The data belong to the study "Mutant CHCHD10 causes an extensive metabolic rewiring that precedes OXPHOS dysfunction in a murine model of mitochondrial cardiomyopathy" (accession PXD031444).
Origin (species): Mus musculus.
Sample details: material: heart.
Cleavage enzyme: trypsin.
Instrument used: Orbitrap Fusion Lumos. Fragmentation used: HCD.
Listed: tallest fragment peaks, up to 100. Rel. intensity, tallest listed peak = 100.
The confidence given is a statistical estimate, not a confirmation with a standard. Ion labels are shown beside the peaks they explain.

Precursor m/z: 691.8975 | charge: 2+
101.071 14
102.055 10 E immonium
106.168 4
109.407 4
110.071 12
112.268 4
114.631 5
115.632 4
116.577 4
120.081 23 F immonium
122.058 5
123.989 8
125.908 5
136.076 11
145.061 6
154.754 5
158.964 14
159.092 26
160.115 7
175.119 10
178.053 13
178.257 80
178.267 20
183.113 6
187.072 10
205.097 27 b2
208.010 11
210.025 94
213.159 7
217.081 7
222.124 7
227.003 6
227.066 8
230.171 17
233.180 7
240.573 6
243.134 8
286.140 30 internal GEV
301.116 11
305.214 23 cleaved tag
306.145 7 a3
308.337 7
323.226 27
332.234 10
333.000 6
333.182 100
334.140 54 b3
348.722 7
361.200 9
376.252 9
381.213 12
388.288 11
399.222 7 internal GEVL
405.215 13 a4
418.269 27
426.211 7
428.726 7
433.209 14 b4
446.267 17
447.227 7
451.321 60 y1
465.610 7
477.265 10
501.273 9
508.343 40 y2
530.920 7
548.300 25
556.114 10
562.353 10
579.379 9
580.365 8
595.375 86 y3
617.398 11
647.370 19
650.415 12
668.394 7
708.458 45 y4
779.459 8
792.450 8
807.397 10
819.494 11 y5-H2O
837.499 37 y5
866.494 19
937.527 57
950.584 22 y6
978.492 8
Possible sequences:
1. FGEVLEISGK(tmtpro), 0.99
Mods: a TMTpro tag on K10
Protein match: Phosducin-like protein 3 (Pdcl3, Q8BVF2)
Location: 92-101
Neutral mass: 1381.780 Da